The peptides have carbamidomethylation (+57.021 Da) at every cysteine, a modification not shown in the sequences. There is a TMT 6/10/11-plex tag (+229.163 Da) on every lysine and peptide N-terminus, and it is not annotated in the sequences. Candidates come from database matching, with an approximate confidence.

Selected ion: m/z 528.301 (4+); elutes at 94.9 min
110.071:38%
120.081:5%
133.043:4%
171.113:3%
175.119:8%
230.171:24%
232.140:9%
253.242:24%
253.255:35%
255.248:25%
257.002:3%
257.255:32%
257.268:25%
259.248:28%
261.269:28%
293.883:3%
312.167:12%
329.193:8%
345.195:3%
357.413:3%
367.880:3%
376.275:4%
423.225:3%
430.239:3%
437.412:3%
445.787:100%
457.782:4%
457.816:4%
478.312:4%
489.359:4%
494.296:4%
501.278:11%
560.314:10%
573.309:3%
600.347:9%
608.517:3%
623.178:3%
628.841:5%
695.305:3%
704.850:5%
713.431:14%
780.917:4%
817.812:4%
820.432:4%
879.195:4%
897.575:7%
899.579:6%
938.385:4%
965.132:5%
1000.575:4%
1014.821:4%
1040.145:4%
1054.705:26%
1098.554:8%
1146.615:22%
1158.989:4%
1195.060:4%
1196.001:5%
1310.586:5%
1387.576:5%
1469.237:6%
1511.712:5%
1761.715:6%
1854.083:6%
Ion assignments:
175.119 y1
232.140 y2
329.193 y3
430.239 y4
501.278 y5
600.347 y6
713.431 y7
345.195 b1
573.309 b3
494.296 b5 2+
312.167 y3-NH3
110.071 imm(H)
133.043 imm(C(cam))
230.171 whole tag
Sequence: DLDKGCHLLVATPGR (99%)
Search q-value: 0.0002 | Protein: RNA helicase (MGAL_10B055358, A0A8B6C6W9) | Position in protein: 478-492 | Protein's organism: Mytilus galloprovincialis

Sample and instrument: The sample analysed here came from Mytilus galloprovincialis. Recorded for this sample: material: oocytes; multiplexed conditions: seawater control, DMSO 1.5 M, ethylene glycol 1.5 M, each cryoprotectant with flash freezing or monitored slow freezing; fraction: 6. Digestion enzyme: trypsin. Instrument of acquisition: LTQ Orbitrap Elite.